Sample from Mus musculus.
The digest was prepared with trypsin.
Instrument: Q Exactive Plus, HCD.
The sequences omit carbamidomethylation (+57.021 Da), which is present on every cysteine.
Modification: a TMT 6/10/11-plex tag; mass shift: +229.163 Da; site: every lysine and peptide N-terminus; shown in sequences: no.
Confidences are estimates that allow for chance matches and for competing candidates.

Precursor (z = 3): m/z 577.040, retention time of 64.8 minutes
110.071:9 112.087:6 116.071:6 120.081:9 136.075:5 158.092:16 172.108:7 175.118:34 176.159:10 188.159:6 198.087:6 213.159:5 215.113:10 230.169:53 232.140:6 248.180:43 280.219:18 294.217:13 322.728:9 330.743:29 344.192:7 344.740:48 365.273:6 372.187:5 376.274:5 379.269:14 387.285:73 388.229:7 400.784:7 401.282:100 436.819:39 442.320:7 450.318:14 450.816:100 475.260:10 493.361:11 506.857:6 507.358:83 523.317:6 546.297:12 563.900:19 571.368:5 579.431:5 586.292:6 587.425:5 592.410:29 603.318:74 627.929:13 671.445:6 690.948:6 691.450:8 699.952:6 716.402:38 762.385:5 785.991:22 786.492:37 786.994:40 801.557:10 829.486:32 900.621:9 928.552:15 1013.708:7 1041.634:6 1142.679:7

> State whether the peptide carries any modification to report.
No.

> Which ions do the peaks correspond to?
175.118 y1 | 232.140 y2 | 388.229 y4 | 475.260 y5 | 546.297 y6 | 603.318 y7 | 716.402 y8 | 829.486 y9 | 928.552 y10 | 1041.634 y11 | 1142.679 y12 | 587.425 b1 | 294.217 b1++ | 344.740 b2++ | 801.557 b3 | 401.282 b3++ | 900.621 b4 | 450.816 b4++ | 1013.708 b5 | 507.358 b5++ | 563.900 b6++ | 592.410 b7++ | 627.929 b8++ | 671.445 b9++ | 699.952 b10++ | 158.092 y1-NH3 | 215.113 y2-NH3 | 586.292 y7-NH3 | 690.948 b10-H2O++ | 571.368 parent-NH3+++ | 213.159 LV internal | 112.087 imm(R-NH3) | 230.169 intact tag | 691.450 b10-H2O++ 13C

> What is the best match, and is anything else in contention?
KTLVLIGASGVGR - confident, 99%

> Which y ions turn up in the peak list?
y1, y2, y4, y5, y6, y7, y8, y9, y10, y11 and y12.

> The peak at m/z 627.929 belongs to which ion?
The peak at m/z 627.929 is the ion b8++, which here means the first 8 residues (KTLVLIGA), charge 2+.

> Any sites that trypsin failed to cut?
1, after K1.